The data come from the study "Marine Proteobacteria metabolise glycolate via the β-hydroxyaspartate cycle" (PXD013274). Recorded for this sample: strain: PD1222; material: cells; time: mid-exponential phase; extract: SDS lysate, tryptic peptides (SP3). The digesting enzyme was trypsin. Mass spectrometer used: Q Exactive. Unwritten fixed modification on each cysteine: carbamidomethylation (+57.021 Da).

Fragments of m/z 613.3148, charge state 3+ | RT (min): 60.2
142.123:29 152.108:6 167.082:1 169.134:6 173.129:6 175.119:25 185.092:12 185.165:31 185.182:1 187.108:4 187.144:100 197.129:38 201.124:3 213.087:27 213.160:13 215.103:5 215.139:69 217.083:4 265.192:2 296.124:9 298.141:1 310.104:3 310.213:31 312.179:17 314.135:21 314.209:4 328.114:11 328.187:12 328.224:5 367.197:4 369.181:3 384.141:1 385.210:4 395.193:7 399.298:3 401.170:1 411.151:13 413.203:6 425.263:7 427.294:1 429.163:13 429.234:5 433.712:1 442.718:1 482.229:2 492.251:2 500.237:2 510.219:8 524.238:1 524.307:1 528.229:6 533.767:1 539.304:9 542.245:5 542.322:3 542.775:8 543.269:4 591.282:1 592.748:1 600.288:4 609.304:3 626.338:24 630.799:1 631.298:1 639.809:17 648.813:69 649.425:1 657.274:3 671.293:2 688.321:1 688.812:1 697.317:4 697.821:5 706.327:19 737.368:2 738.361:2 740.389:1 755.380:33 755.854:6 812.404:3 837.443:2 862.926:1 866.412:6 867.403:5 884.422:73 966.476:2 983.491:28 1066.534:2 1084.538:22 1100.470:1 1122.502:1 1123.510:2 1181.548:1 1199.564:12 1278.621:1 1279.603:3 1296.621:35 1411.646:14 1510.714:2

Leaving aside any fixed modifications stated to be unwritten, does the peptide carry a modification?
No reportable modification.

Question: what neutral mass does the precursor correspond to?
The expression (m/z − 1.00728) × 3 evaluates to 1836.923 Da.

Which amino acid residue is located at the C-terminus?
Arginine (R)

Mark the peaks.
175.119 = y1 +R | 312.179 = y2 +H | 425.263 = y3 +L | 539.304 = y4 +N | 626.338 = y5 +S | 755.380 = y6 +E | 884.422 = y7 +E | 442.718 = y7 2+ | 983.491 = y8 +V | 492.251 = y8 2+ | 1084.538 = y9 +T | 542.775 = y9 2+ | 1199.564 = y10 +D | 600.288 = y10 2+ | 1296.621 = y11 +P | 648.813 = y11 2+ | 1411.646 = y12 +D | 706.327 = y12 2+ | 1510.714 = y13 +V | 755.854 = y13 2+ | 812.404 = y14 2+ +L | 862.926 = y15 2+ +T | 215.139 = b2 +IT | 328.224 = b3 +L | 427.294 = b4 +V | 542.322 = b5 +D | 737.368 = y6-H2O | 738.361 = y6-NH3 | 866.412 = y7-H2O | 867.403 = y7-NH3 | 433.712 = y7-H2O 2+ | 1066.534 = y9-H2O | 533.767 = y9-H2O 2+ | 1181.548 = y10-H2O | 591.282 = y10-H2O 2+ | 1278.621 = y11-H2O | 1279.603 = y11-NH3 | 639.809 = y11-H2O 2+ | 697.317 = y12-H2O 2+ | 197.129 = b2-H2O | 310.213 = b3-H2O | 524.307 = b5-H2O | 837.443 = b8-H2O | 187.144 = a2 | 399.298 = a4 | 173.129 = int TV-CO | 185.092 = int DP-CO | 185.165 = int LV-CO | 187.108 = int VD-CO | 201.124 = int TV | 213.087 = int DP | 213.160 = int LV | 215.103 = int VD | 217.083 = int DT | 296.124 = int PDT-H2O | 314.135 = int PDT | 314.209 = int TLV | 328.114 = int DPD | 328.187 = int LVD | 413.203 = int PDTV | 429.163 = int DPDT | 429.234 = int TLVD | 542.245 = int PDTVE | 671.293 = int PDTVEE | 697.821 = y12-H2O 2+ 13C

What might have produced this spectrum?
ITLVDPDTVEESNLHR
Probability correct: 99%

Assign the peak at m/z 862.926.
The peak at m/z 862.926 belongs to y15 2+, i.e. the last 15 residues (TLVDPDTVEESNLHR), charge 2+.

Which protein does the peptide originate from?
UBA/THIF-type NAD/FAD binding protein (Pden_0037, A1AY10), residues 50 to 65.

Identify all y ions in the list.
y1, y2, y3, y4, y5, y6, y7, y8, y9, y10, y11, y12, y13, y14 and y15.